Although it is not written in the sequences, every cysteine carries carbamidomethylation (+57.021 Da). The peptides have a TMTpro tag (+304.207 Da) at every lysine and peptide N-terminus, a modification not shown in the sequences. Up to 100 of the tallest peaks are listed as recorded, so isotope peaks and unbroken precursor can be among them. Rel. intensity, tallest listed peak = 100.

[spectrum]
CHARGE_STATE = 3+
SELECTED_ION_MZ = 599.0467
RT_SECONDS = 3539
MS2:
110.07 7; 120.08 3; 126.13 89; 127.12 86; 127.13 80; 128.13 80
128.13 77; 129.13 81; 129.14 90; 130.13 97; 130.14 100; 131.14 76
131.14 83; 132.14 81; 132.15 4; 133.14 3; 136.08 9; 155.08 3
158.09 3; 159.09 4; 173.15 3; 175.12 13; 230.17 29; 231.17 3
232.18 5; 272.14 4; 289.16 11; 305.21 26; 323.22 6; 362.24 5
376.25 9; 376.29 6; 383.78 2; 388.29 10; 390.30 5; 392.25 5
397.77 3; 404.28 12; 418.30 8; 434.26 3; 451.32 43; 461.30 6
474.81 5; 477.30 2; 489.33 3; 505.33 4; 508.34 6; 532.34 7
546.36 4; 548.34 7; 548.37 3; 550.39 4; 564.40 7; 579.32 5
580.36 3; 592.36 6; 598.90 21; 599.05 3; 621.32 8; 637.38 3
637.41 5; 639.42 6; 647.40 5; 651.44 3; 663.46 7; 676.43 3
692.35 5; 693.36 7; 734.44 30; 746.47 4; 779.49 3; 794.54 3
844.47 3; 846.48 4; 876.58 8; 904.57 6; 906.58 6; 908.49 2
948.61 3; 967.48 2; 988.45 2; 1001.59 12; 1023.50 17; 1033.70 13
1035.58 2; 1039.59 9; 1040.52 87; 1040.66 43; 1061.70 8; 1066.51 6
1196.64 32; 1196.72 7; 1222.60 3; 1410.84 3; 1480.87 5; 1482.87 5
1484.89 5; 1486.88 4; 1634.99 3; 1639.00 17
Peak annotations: {"451.32": "y1 +K", "580.36": "y2 +E", "637.38": "y3 +G", "734.44": "y4 +P", "1001.59": "y7 +PGL", "362.24": "b1 +G", "794.54": "b2 +K", "397.77": "b2 2+", "948.61": "b4 +PG", "474.81": "b4 2+", "1061.70": "b5 +L", "1033.70": "a5", "599.05": "prec 3+", "305.21": "tag ion", "126.13": "reporter", "127.12": "reporter", "127.13": "reporter", "128.13": "reporter", "128.13": "reporter", "129.13": "reporter", "129.14": "reporter", "130.13": "reporter", "130.14": "reporter", "131.14": "reporter", "131.14": "reporter", "132.14": "reporter", "132.15": "reporter", "133.14": "reporter"}
Candidates, best first:
* GKPGLPGEK	very strong
Modified residues: only the fixed ones
Molecular formula: C63[13C]21H142N14[15N]6O21
Precursor error: -0.1 ppm
Intensity explained: 67%
Bond coverage: 7 of 8
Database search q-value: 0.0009
Species: Mus musculus
Measured neutral mass: 1794.118 Da

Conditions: The sample comes from Mus musculus. Experimental condition: material: chondrocytes; extract: total protein (unenriched); fraction: 03. The proteins underwent trypsin digestion. The measurements were made on Orbitrap Fusion Lumos.